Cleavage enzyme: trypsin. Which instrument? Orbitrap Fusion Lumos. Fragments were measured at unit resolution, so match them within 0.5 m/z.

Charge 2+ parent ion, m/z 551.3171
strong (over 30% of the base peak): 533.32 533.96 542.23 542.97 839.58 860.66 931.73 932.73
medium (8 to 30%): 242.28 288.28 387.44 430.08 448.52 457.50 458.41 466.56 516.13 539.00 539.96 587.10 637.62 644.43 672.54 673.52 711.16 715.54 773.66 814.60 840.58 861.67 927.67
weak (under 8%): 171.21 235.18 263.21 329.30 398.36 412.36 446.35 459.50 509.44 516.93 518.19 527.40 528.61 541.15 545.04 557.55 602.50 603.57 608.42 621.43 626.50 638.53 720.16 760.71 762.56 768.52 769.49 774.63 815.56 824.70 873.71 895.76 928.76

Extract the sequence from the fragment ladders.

The precursor at m/z 551.3171, charge 2+, has a neutral mass of 1100.620 Da.

y series, C-terminal end first, starting from the mass of water plus a proton (19.018):
y2 288.28: +269.26 = a gap (could be L/I + R, in either order)
y3 387.44: +99.16 = V
y4 458.41: +70.97 = A
y5 557.55: +99.14 = V
y6 672.54: +114.99 = D
y7 773.66: +101.12 = T
y8 860.66: +87.00 = S
y9 931.73: +71.07 = A
The last y ion falls 169.90 short of MH+, which corresponds to a gap (could be A + V, or G + L/I, in either order)

b series, read from the N-terminus, starting from a proton (1.007):
b2 171.21: +170.20 = a gap (could be A + V, or G + L/I, in either order)
b3 242.28: +71.07 = A
b4 329.30: +87.02 = S
b(n) 644.43: +315.13 = a gap (could be E + W, in either order)
b(n) 715.54: +71.11 = A
b(n) 814.60: +99.06 = V
b(n) 927.67: +113.07 = L/I
Gap from the last b ion to MH+ - H2O: 155.95 = R

Putting the steps together: (170.20 Da)ASTDVAVLR. This is not a full sequence. L stands for leucine or isoleucine, which have the same mass.

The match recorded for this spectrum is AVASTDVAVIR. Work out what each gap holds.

The gap of 170.20 is AV, calculated 170.106.
Peptide mass: 1100.619 Da (calculated).

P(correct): 99%
Fragment matches: 288.28 = y(2) | 387.44 = y(3) | 458.41 = y(4) | 557.55 = y(5) | 672.54 = y(6) | 773.66 = y(7) | 860.66 = y(8) | 931.73 = y(9) | 466.56 = y(9) 2+ | 516.13 = y(10) 2+ | 171.21 = b(2) | 242.28 = b(3) | 329.30 = b(4) | 644.43 = b(7) | 715.54 = b(8) | 814.60 = b(9) | 927.67 = b(10) | 457.50 = y(9)-H2O 2+ | 412.36 = b(5)-H2O | 527.40 = b(6)-H2O | 626.50 = b(7)-H2O | 542.23 = p-H2O 2+ | 459.50 = y(4) isotope | 673.52 = y(6) isotope | 774.63 = y(7) isotope | 815.56 = b(9) isotope | 861.67 = y(8) isotope | 928.76 = b(10) isotope | 932.73 = y(9) isotope